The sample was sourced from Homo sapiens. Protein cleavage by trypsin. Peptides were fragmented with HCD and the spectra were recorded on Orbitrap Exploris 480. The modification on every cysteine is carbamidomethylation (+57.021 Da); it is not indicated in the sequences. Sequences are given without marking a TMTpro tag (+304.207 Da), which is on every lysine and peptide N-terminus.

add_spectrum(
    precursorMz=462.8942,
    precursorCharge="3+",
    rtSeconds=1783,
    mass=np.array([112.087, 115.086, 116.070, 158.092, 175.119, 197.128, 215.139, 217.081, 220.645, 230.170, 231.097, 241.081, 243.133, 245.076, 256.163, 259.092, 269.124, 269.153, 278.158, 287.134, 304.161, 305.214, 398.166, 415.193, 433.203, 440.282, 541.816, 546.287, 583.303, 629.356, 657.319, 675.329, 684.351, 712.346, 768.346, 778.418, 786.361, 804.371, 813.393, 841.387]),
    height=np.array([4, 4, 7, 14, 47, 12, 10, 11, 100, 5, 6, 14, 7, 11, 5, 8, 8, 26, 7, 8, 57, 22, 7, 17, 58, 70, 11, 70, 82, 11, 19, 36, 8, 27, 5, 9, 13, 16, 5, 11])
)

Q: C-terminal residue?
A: Arginine [R].

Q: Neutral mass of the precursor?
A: Neutral mass = 3 × (m/z − 1.00728) = 1385.661 Da.

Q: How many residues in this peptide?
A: It has 8 residues.

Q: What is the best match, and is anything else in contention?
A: YDEELEER [almost certain, 99%]

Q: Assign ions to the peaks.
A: 175.119 = y1 | 304.161 = y2 | 433.203 = y3 | 546.287 = y4 | 675.329 = y5 | 804.371 = y6 | 583.303 = b2 | 712.346 = b3 | 841.387 = b4 | 158.092 = y1-NH3 | 287.134 = y2-NH3 | 415.193 = y3-H2O | 657.319 = y5-H2O | 786.361 = y6-H2O | 440.282 = a1 | 684.351 = a3 | 813.393 = a4 | 215.139 = internal EL-CO | 217.081 = internal DE-CO | 231.097 = internal EE-CO | 241.081 = internal EE-H2O | 243.133 = internal EL | 245.076 = internal DE | 259.092 = internal EE | 112.087 = R-NH3 immonium | 305.214 = intact tag

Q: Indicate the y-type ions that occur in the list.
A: y1, y2, y3, y4, y5 and y6.

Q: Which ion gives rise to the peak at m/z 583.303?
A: m/z 583.303 represents b2, namely the first 2 residues (YD), charge 1+.

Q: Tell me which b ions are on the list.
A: b2, b3 and b4.